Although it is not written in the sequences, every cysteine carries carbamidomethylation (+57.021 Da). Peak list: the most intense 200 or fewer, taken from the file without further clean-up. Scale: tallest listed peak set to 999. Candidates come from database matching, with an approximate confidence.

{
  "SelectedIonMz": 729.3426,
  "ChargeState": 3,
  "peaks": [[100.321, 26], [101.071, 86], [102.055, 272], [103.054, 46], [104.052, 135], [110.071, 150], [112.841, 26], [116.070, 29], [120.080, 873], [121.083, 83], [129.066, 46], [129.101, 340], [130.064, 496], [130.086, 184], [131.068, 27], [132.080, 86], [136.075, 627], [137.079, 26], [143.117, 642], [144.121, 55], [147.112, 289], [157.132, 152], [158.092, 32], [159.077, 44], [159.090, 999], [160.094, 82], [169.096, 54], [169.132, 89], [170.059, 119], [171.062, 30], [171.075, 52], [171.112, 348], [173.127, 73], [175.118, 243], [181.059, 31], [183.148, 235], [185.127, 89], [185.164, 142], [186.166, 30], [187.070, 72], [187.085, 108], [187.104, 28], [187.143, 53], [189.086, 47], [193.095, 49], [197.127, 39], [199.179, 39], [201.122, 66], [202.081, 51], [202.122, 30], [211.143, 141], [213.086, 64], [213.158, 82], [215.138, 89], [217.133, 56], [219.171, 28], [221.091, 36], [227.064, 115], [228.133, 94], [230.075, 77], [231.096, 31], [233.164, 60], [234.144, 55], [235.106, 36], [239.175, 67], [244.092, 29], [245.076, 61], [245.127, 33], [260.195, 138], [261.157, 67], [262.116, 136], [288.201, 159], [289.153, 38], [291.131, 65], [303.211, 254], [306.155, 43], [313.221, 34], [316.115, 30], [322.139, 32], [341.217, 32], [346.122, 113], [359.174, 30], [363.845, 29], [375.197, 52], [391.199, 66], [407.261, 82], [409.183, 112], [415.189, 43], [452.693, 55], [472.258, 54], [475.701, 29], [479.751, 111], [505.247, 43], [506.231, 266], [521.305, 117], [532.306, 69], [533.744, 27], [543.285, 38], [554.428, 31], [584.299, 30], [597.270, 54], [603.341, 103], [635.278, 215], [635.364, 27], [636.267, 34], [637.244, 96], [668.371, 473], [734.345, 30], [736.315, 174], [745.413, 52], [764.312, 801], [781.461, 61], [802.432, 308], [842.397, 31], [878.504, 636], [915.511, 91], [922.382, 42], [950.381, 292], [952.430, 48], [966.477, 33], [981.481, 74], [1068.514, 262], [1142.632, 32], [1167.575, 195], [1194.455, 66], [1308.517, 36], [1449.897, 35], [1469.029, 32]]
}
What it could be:
1. RFSDEEWEDNPIFNFLK, 99%
Molecular formula: C101H140N24O31
Monoisotopic mass: 2185.0116 Da
Precursor error: -2.6 ppm
Cleavages seen: 13 of 16
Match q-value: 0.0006
Ions assigned: 102.055 is immonium E | 120.080 is immonium F | 121.083 is immonium F iso1 | 129.101 is y1-H2O | 130.086 is y1-NH3 | 147.112 is y1 | 159.090 is immonium W | 160.094 is immonium W iso1 | 187.104 is b3-H2O²⁺ | 260.195 is y2 | 261.157 is y4²⁺ | 375.197 is int(IFN) | 391.199 is b3 | 407.261 is y3 | 409.183 is int(FNF) | 475.701 is b7²⁺ | 506.231 is b4 | 521.305 is y4 | 635.278 is b5 | 668.371 is y5 | 736.315 is a6 | 764.312 is b6 | 781.461 is y6 | 878.504 is y7 | 950.381 is b7 | 1194.455 is b9 | 1308.517 is b10

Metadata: Protein digestion was performed with trypsin. What were the spectra measured on? Q Exactive. The peak lists were processed by MaxQuant, which moves fragments of known charge to their 1+ m/z.